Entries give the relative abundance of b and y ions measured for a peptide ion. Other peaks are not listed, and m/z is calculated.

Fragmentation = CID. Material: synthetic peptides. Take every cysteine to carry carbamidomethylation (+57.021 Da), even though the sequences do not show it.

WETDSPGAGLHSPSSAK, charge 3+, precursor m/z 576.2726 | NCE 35
218.15[2] = y2
245.14[2] = y5^2
305.18[2] = y3
316.13[147] = b2
357.18[16] = y7^2
392.21[11] = y4
413.72[6] = y8^2
417.18[23] = b3
442.24[22] = y9^2
477.75[7] = y10^2
489.27[12] = y5
506.26[20] = y11^2
532.20[16] = b4
554.79[280] = y12^2
576.26[3] = b11^2
576.30[3] = y6
598.31[159] = y13^2
619.24[5] = b5
619.78[4] = b12^2
655.82[90] = y14^2
668.30[1] = b13^2
706.34[999] = y15^2
711.82[2] = b14^2
713.36[16] = y7
716.29[1] = b6
755.33[5] = b15^2
770.87[98] = y16^2
773.31[5] = b7
790.85[15] = b16^2
826.44[2] = y8
844.35[1] = b8
883.46[8] = y9
901.37[3] = b9
954.50[1] = y10
1011.52[1] = y11
1014.45[2] = b10
1108.57[1] = y12

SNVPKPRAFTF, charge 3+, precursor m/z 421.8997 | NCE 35
166.09[183] = y1
202.08[267] = b2
263.65[3] = b5^2
267.13[22] = y2
301.15[160] = b3
312.18[2] = b6^2
321.17[3] = y5^2
369.70[9] = y6^2
390.23[11] = b7^2
414.20[12] = y3
425.75[1] = b8^2
433.75[15] = y7^2
482.27[999] = y8^2
485.24[3] = y4
499.28[56] = b9^2
526.30[12] = b5
531.81[741] = y9^2
549.81[997] = b10^2
588.83[57] = y10^2
623.35[2] = b6
641.34[3] = y5
738.39[17] = y6
850.49[1] = b8
866.49[1] = y7

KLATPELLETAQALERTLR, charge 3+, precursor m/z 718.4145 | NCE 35
242.19[10] = b2
256.17[1] = b5^2
273.18[13] = y4^2
288.20[3] = y2
313.22[7] = b3
377.23[1] = b7^2
389.25[3] = y3
394.24[1] = y6^2
414.27[22] = b4
429.76[1] = y7^2
433.77[1] = b8^2
493.79[2] = y8^2
498.29[1] = b9^2
511.32[1] = b5
529.31[4] = y9^2
545.35[12] = y4
548.82[2] = b10^2
579.83[39] = y10^2
584.33[5] = b11^2
640.37[6] = b6
644.35[14] = y11^2
674.39[8] = y5
700.90[37] = y12^2
740.42[2] = b14^2
753.45[5] = b7
757.44[45] = y13^2
787.48[6] = y6
821.96[12] = y14^2
858.52[4] = y7
866.53[5] = b8
870.49[750] = y15^2
883.00[6] = b16^2
921.01[250] = y16^2
933.52[6] = b17^2
956.53[999] = y17^2
986.57[2] = y8
990.06[25] = b18^2
995.58[10] = b9
1013.07[780] = y18^2
1057.61[1] = y9
1096.62[1] = b10
1158.66[3] = y10
1167.66[2] = b11
1366.76[1] = b13
1479.84[1] = b14
1608.88[2] = b15
1739.96[1] = y15

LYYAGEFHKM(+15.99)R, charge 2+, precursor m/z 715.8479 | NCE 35
277.15[174] = b2
322.15[79] = y2
367.69[37] = y5^2
432.21[23] = y6^2
440.22[199] = b3
450.25[106] = y3
460.72[70] = y7^2
491.23[2] = b8^2
496.24[184] = y8^2
511.26[43] = b4
555.27[8] = b9^2
568.28[113] = b5
577.77[999] = y9^2
587.31[396] = y4
659.31[289] = y10^2
697.32[739] = b6
734.38[283] = y5
844.39[38] = b7
863.42[79] = y6
920.44[605] = y7
981.45[164] = b8
991.48[329] = y8
1109.54[168] = b9
1154.54[240] = y9
1256.58[46] = b10
1317.60[1] = y10

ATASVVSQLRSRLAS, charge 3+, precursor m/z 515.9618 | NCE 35
173.09[42] = b2
177.09[1] = y2
223.64[1] = y4^2
244.13[5] = b3
267.16[1] = y5^2
290.17[1] = y3
331.16[20] = b4
345.21[13] = y6^2
401.75[39] = y7^2
430.23[59] = b5
446.27[8] = y4
465.78[40] = y8^2
507.29[29] = b10^2
509.29[65] = y9^2
529.30[11] = b6
533.30[8] = y5
550.81[2] = b11^2
558.83[419] = y10^2
608.36[112] = y11^2
616.33[8] = b7
628.86[1] = b12^2
651.88[263] = y12^2
685.40[4] = b13^2
687.40[999] = y13^2
689.41[15] = y6
720.92[26] = b14^2
737.92[24] = y14^2
744.39[26] = b8
802.49[6] = y7
857.47[1] = b9
930.55[1] = y8

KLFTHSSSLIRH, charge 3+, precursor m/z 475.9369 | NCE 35
156.08[139] = y1
195.13[7] = b3^2
213.13[14] = y3^2
242.19[70] = b2
269.68[33] = y4^2
312.18[51] = y2
313.19[46] = y5^2
314.18[107] = b5^2
356.71[36] = y6^2
357.70[114] = b6^2
389.25[19] = b3
400.22[153] = y7^2
401.22[95] = b7^2
425.26[264] = y3
444.73[87] = b8^2
468.75[84] = y8^2
490.30[27] = b4
501.27[58] = b9^2
519.28[96] = y9^2
538.35[88] = y4
557.82[19] = b10^2
592.81[337] = y10^2
625.38[156] = y5
627.36[247] = b5
635.87[429] = b11^2
649.35[999] = y11^2
712.41[130] = y6
714.39[21] = b6
799.44[85] = y7
801.43[13] = b7
888.46[5] = b8
936.50[5] = y8
1001.54[2] = b9
1037.55[4] = y9

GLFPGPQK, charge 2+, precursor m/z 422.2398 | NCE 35
147.11[26] = y1
171.11[101] = b2
215.13[12] = y4^2
263.65[14] = y5^2
275.17[9] = y2
318.18[440] = b3
337.19[530] = y6^2
372.22[23] = y3
429.25[20] = y4
472.26[13] = b5
526.30[999] = y5
569.31[12] = b6
673.37[327] = y6
697.37[65] = b7

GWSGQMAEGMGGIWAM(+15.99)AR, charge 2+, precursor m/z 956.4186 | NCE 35
331.14[20] = b3
388.16[24] = b4
393.19[103] = y3
464.23[282] = y4
516.22[61] = b5
533.25[22] = y10^2
597.77[82] = y11^2
633.29[50] = y12^2
647.26[144] = b6
650.31[876] = y5
718.30[200] = b7
762.84[64] = y14^2
763.39[114] = y6
791.35[259] = y15^2
820.41[407] = y7
834.87[340] = y16^2
847.34[276] = b8
877.43[999] = y8
904.36[87] = b9
927.91[112] = y17^2
1008.48[245] = y9
1035.40[311] = b10
1065.50[879] = y10
1092.42[102] = b11
1149.45[46] = b12
1194.54[490] = y11
1262.53[458] = b13
1265.58[488] = y12
1396.62[314] = y13
1448.61[187] = b14
1519.65[63] = b15
1524.68[16] = y14
1581.70[23] = y15
1666.68[90] = b16
1668.73[18] = y16
1737.72[53] = b17

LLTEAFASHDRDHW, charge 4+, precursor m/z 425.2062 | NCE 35
171.58[3] = y2^2
205.10[31] = y1
205.10[31] = y4^3
227.18[238] = b2
229.10[2] = y3^2
243.44[2] = y5^3
289.13[5] = y6^3
328.22[14] = b3
342.16[127] = y2
364.66[32] = y5^2
414.52[2] = y10^3
414.55[2] = b11^3
452.89[3] = b12^3
457.53[59] = y11^3
485.75[234] = b9^2
491.22[73] = y12^3
512.22[999] = y8^2
528.30[103] = b5
528.91[694] = y13^3
543.27[3] = b10^2
585.76[212] = y9^2
613.28[20] = y4
621.28[466] = y10^2
621.32[466] = b11^2
675.37[35] = b6
685.80[93] = y11^2
728.31[11] = y5
736.32[27] = y12^2
746.41[3] = b7
747.36[1] = b13^2
833.44[1] = b8
865.37[1] = y6
952.40[1] = y7
1023.44[1] = y8

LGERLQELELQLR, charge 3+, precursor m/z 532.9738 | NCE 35
171.11[23] = b2
175.12[89] = y1
208.63[14] = y3^2
228.63[14] = b4^2
265.18[55] = y4^2
285.17[7] = b5^2
288.20[214] = y2
300.16[23] = b3
329.70[21] = y5^2
349.20[135] = b6^2
386.24[141] = y6^2
413.72[438] = b7^2
416.26[488] = y3
450.76[22] = y7^2
456.26[626] = b4
470.27[866] = b8^2
514.79[33] = y8^2
529.35[68] = y4
534.79[22] = b9^2
569.34[78] = b5
571.33[13] = y9^2
591.33[371] = b10^2
649.38[41] = y10^2
655.36[138] = b11^2
658.39[999] = y5
697.40[164] = b6
711.90[68] = b12^2
713.90[269] = y11^2
742.41[579] = y12^2
771.47[215] = y6
826.44[335] = b7
900.51[130] = y7
939.53[113] = b8
1028.57[2] = y8
1068.57[86] = b9
1141.66[1] = y9
1181.65[7] = b10
1309.71[1] = b11

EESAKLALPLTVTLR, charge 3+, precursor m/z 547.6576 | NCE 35
175.12[6] = y1
195.13[1] = y3^2
244.66[4] = y4^2
259.09[12] = b2
273.13[1] = b5^2
288.20[33] = y2
295.19[30] = y5^2
329.67[1] = b6^2
346.12[2] = b3
351.73[1] = y6^2
365.19[4] = b7^2
389.25[147] = y3
400.26[999] = y7^2
417.16[5] = b4
421.73[42] = b8^2
456.80[66] = y8^2
470.26[46] = b9^2
488.32[159] = y4
492.32[6] = y9^2
526.80[90] = b10^2
577.33[38] = b11^2
589.37[298] = y5
612.91[10] = y11^2
626.86[25] = b12^2
648.42[6] = y12^2
658.34[3] = b6
677.38[19] = b13^2
691.94[46] = y13^2
702.45[61] = y6
729.38[86] = b7
733.93[9] = b14^2
756.46[3] = y14^2
799.50[183] = y7
842.46[170] = b8
912.59[7] = y8
939.51[2] = b9
983.62[1] = y9
1052.60[9] = b10
1096.71[1] = y10
1153.65[1] = b11
1252.71[1] = b12